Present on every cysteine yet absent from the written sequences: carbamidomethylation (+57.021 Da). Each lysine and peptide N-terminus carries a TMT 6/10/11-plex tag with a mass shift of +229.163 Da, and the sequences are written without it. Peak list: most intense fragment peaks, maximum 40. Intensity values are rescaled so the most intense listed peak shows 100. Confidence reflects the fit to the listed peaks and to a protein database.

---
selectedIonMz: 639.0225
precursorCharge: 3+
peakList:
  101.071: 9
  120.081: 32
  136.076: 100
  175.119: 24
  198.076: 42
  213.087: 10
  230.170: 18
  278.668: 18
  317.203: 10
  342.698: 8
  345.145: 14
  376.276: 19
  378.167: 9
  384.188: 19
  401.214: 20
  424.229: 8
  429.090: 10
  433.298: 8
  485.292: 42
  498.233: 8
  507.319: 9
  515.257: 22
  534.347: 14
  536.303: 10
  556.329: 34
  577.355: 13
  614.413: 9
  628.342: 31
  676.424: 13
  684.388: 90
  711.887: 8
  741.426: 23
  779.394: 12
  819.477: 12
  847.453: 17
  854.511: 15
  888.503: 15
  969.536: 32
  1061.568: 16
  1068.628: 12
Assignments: 175.119 = y1; 401.214 = y3; 515.257 = y4; 628.342 = y5; 741.426 = y6; 854.511 = y7; 969.536 = y8; 317.203 = b1; 485.292 = b3; 556.329 = b4; 684.388 = b5; 847.453 = b6; 384.188 = y3-NH3; 498.233 = y4-NH3; 378.167 = int YVD; 101.071 = Imm-Q; 136.076 = Imm-Y; 230.170 = whole tag
Top candidate: SPAAQYVDLLLNPER
Reliability: 99%
Chemical formula: C83[13C]4H140N21[15N]O26
Calculated monoisotopic mass: 1914.0414 Da
Backbone bonds with an ion: 12 of 14
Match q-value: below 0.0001
Protein: Endoplasmic reticulum oxidoreductase 1 beta (Ero1b, A0A8I6A3H1)
Neutral mass: 1914.046 Da

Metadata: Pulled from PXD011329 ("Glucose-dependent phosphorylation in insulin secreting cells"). Source organism: Rattus norvegicus. The sample: strain: INS-1E; material: cell lysate; medium: Krebs-Ringer bicarbonate HEPES buffer; multiplexed conditions: high glucose 16.7 mM and low glucose 2.5 mM at 5, 30 and 60 min. The peptides result from digestion with trypsin. The peptides were measured on LTQ Orbitrap Elite.